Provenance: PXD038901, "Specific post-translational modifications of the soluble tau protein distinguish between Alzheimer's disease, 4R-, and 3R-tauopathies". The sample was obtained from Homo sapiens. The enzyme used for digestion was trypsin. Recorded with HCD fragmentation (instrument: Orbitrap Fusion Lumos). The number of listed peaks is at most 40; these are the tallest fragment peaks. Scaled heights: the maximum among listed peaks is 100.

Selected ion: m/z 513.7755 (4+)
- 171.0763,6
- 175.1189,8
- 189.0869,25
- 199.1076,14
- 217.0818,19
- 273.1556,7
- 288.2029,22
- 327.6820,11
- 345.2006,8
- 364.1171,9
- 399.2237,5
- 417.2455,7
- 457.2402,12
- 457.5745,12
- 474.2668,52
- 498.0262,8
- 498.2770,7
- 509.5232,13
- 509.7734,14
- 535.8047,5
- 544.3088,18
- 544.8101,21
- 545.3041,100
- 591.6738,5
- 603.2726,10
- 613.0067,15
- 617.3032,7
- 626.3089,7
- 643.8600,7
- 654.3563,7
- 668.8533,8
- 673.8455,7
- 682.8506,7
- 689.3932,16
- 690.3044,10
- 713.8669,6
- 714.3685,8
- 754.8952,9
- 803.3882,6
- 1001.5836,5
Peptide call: unknown
Precursor neutral mass: 2051.073 Da